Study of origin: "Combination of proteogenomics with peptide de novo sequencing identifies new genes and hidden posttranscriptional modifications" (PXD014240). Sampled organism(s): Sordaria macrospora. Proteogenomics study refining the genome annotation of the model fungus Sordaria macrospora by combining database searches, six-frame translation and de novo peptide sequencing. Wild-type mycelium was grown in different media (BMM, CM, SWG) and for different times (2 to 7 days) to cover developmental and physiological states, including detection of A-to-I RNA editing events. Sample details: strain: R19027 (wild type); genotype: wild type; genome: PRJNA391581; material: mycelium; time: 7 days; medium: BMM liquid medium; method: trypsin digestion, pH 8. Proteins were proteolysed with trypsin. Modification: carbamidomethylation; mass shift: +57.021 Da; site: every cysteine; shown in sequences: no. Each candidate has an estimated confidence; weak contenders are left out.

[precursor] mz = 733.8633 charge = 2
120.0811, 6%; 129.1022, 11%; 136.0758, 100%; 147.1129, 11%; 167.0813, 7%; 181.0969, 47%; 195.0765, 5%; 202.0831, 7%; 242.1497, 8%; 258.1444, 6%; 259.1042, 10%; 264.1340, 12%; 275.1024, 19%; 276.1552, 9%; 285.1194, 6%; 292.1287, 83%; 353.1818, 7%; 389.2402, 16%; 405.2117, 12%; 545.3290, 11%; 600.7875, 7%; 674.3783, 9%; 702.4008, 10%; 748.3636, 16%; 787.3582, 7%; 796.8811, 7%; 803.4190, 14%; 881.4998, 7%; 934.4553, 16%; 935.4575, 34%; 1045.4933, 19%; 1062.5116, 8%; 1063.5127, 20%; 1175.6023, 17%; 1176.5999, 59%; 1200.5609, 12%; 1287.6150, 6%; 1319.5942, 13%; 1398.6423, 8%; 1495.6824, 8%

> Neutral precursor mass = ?
1465.712 Da, which is the difference m/z − 1.00728 multiplied by 2.

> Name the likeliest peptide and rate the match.
YQLQMEEGVIEK
Confidence: 99%

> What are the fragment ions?
129.1022 (y(1)-H2O) | 136.0758 (immonium Y) | 147.1129 (y(1)) | 242.1497 (internal QL) | 258.1444 (y(2)-H2O) | 264.1340 (a(2)) | 275.1024 (b(2)-NH3) | 276.1552 (y(2)) | 292.1287 (b(2)) | 389.2402 (y(3)) | 405.2117 (b(3)) | 545.3290 (y(5)) | 674.3783 (y(6)) | 803.4190 (y(7)) | 934.4553 (y(8)) | 1045.4933 (y(9)-NH3) | 1062.5116 (y(9)) | 1175.6023 (y(10))

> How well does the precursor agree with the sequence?
With a calculated m/z of 733.8634, the error comes to -0.2 ppm.

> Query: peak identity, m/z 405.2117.
The ion b(3) accounts for m/z 405.2117: the first 3 residues (YQL), charge 1+.

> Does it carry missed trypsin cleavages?
Missed cleavages: none.